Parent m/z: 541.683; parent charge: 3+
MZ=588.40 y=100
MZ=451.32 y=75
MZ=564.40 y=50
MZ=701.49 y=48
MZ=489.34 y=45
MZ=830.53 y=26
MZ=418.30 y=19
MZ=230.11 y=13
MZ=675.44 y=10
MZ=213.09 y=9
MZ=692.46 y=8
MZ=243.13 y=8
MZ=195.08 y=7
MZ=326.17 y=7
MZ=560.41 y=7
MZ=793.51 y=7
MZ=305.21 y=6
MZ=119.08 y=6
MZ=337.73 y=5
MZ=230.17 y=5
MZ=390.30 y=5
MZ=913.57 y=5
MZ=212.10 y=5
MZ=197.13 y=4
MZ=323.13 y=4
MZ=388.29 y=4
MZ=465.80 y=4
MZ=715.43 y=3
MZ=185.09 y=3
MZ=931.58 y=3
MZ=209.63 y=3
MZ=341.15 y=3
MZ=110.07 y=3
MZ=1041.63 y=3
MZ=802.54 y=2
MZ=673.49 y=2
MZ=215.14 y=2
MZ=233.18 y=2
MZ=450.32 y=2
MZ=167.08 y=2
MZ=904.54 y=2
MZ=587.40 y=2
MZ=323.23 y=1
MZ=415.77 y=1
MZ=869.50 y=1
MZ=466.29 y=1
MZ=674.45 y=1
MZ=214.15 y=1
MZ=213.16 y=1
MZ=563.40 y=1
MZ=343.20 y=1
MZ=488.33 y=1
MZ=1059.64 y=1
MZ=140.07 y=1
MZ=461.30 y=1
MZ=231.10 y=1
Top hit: [+304.2071]-IAVLETQLK[+304.2071] (secure)
Observed mass: 1622.027 Da; Residues the ladder does not order: none
Annotation:
| m/z | ion |
|---|---|
| 588.40 | b3 |
| 451.32 | y1 |
| 564.40 | y2 |
| 701.49 | b4 |
| 489.34 | b2 |
| 830.53 | b5 |
| 418.30 | b1 |
| 230.11 | int. TQ |
| 675.44 | y3-NH3 |
| 213.09 | int. ET-H2O |
| 692.46 | y3 |
| 243.13 | int. LE |
| 560.41 | a3 |
| 793.51 | y4 |
| 305.21 | whole tag |
| 390.30 | a1 |
| 913.57 | b6-H2O |
| 212.10 | int. TQ-H2O |
| 931.58 | b6 |
| 1041.63 | b7-H2O |
| 802.54 | a5 |
| 673.49 | a4 |
| 215.14 | int. LE-CO |
| 904.54 | y5-H2O |
| 674.45 | y3-H2O |
| 213.16 | int. VL |
| 343.20 | int. TQL |
| 1059.64 | b7 |
| 231.10 | int. ET |

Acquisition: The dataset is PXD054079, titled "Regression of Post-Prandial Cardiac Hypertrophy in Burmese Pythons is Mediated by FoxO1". The sample was obtained from Python bivittatus. Enzyme used for proteolysis: trypsin. Source instrument: Q Exactive HF-X. The peak lists were processed by MaxQuant, which moves fragments of known charge to their 1+ m/z.